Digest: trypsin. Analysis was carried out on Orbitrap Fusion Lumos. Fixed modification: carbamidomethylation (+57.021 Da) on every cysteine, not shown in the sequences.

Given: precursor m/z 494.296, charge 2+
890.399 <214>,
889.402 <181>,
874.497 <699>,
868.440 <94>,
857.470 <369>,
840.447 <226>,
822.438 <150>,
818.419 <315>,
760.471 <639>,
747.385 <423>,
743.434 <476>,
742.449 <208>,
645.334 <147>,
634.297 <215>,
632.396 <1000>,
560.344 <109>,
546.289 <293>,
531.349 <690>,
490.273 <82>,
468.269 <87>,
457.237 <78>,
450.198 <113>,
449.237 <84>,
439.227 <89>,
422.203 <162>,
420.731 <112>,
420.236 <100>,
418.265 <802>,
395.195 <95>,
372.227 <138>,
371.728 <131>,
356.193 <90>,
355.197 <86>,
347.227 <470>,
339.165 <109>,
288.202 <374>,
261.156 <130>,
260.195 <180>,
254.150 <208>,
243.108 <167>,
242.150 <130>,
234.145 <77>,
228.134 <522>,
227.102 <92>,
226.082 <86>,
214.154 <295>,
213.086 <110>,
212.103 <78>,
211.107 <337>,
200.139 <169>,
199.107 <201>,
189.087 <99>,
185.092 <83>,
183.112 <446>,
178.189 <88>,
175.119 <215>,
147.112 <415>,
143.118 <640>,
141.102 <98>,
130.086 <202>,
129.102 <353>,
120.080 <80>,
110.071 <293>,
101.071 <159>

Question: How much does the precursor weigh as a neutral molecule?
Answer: 986.577 Da = 2 × (m/z − 1.00728).

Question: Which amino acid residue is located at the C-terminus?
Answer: Lysine, symbol K.

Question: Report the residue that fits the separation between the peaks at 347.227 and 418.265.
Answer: Observed 71.038, residue mass 71.037, matched to alanine (A).

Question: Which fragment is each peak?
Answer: 147.112 y1, 260.195 y2, 347.227 y3, 418.265 y4, 531.349 y5, 632.396 y6, 874.497 y8, 228.134 b2, 356.193 b3, 457.237 b4, 129.102 y1-18, 130.086 y1-17, 742.449 y7-18, 743.434 y7-17, 371.728 y7-18^2, 857.470 y8-17, 211.107 b2-17, 339.165 b3-17, 439.227 b4-18, 200.139 a2, 243.108 int NQ, 101.071 Q immonium

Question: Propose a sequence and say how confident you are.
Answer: LNQTIASLK [99%]

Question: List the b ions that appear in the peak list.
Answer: b2, b3 and b4.

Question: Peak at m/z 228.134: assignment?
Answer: Ion: b2. m/z: 228.134. Corresponds to the first 2 residues (LN), charge 1+.

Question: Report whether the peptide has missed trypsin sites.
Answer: No missed cleavages.